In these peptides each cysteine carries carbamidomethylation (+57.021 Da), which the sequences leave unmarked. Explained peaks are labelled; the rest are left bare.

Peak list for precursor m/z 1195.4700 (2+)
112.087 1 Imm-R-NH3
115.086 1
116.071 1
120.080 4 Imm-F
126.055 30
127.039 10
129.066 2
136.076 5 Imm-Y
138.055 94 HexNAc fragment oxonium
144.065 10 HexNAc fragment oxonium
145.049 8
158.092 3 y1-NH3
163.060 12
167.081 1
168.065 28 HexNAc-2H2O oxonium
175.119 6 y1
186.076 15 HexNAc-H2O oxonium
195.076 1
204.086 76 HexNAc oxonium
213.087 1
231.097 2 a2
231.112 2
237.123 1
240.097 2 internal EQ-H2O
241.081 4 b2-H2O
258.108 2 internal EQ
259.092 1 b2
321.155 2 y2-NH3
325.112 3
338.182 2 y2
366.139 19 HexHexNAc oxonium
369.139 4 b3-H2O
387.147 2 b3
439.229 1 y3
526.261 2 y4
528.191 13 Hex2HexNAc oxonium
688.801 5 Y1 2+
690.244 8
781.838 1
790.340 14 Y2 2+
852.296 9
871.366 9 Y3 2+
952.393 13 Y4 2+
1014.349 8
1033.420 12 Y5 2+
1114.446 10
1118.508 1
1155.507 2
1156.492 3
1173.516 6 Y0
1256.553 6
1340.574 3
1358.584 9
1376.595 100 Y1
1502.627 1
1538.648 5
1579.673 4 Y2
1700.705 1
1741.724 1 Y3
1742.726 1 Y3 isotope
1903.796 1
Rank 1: EEQFN(HexNAc2Hex5)STYR - 90%
Molecular formula: C96H148N16O54; Calculated mass: 2388.9327 Da; From protein: Immunoglobulin heavy constant gamma 4 (IGHG4, P01861); Organism: Homo sapiens; Observed mass: 2388.925 Da; Order not shown by the fragments: F4-N5

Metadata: Taxonomy: Homo sapiens. Recorded for this sample: material: B cell receptor immunoglobulin (gel band); isotype: IgG. enzyme=trypsin. Spectra were acquired on Orbitrap Exploris 480.